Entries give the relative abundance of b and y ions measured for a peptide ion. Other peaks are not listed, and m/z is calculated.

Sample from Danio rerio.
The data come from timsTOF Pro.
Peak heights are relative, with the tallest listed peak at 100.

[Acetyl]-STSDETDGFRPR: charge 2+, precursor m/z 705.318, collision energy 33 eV
231.098|12% = b2
272.172|100% = y2
428.273|12% = y3
433.157|15% = b4
562.199|65% = b5
575.341|32% = y4
632.363|45% = y5
663.247|85% = b6
747.390|59% = y6
835.295|27% = b8
848.437|39% = y7
1092.507|43% = y9
1138.465|12% = b10
1179.539|14% = y10

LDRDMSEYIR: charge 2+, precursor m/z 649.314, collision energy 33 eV
229.118|46% = b2
288.203|42% = y2
385.219|31% = b3
451.266|61% = y3
500.246|56% = b4
580.309|86% = y4
631.287|30% = b5
667.341|100% = y5
718.319|17% = b6
798.381|45% = y6
847.361|34% = b7
913.408|14% = y7
1010.425|70% = b8
1123.509|69% = b9

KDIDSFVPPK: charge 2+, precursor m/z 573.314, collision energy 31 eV
244.166|14% = y2
341.218|100% = y3
357.213|61% = b3
440.287|39% = y4
472.240|48% = b4
559.272|33% = b5
674.387|38% = y6
706.341|31% = b6
805.409|80% = b7
902.498|17% = y8
999.515|98% = b9
1017.525|55% = y9

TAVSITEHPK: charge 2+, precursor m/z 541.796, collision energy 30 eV
244.166|31% = y2
272.160|15% = b3
359.193|24% = b4
381.224|10% = y3
472.277|14% = b5
510.267|15% = y4
573.324|9% = b6
611.315|48% = y5
724.399|29% = y6
811.431|100% = y7
839.426|5% = b8
910.499|41% = y8
981.536|5% = y9

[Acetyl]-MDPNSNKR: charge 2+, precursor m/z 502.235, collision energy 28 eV
289.085|27% = b2
303.214|14% = y2
417.257|30% = y3
504.289|61% = y4
618.332|74% = y5
715.385|100% = y6
830.411|87% = y7

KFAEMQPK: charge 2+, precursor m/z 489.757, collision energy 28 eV
244.166|47% = y2
276.171|14% = b2
347.208|22% = b3
372.224|18% = y3
476.250|17% = b4
503.265|58% = y4
607.291|36% = b5
632.307|29% = y5
703.344|100% = y6
735.349|21% = b6
850.413|9% = y7

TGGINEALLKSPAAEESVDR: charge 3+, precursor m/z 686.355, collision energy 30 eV
329.182|75% = b4
443.225|26% = b5
476.246|54% = y4
487.233|57% = y9 2+
530.749|74% = y10 2+
572.267|57% = b6
605.289|63% = y5
626.848|100% = b13 2+
643.305|35% = b7
651.338|61% = y12 2+
662.367|76% = b14 2+
734.332|43% = y6
743.399|67% = y14 2+
756.389|29% = b8
805.369|62% = y7
864.942|83% = y16 2+
869.473|46% = b9
876.406|12% = y8
949.995|44% = y18 2+
973.458|24% = y9
978.505|89% = y19 2+
1060.491|13% = y10
1084.600|31% = b11
1188.585|34% = y11

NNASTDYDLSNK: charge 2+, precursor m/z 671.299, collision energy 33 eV
229.093|25% = b2
261.156|14% = y2
300.130|80% = b3
348.188|56% = y3
387.162|35% = b4
461.272|38% = y4
488.210|2% = b5
576.299|42% = y5
603.237|5% = b6
739.362|66% = y6
766.300|12% = b7
854.389|88% = y7
881.327|12% = b8
955.437|59% = y8
994.411|7% = b9
1042.469|100% = y9
1081.443|10% = b10
1113.506|11% = y10
1227.549|7% = y11

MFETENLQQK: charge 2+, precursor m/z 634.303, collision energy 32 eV
275.171|22% = y2
279.116|53% = b2
403.230|62% = y3
408.159|26% = b3
509.206|21% = b4
516.314|99% = y4
630.357|78% = y5
638.249|13% = b5
752.292|6% = b6
759.400|43% = y6
860.447|100% = y7
865.376|18% = b7
989.490|88% = y8
1136.558|26% = y9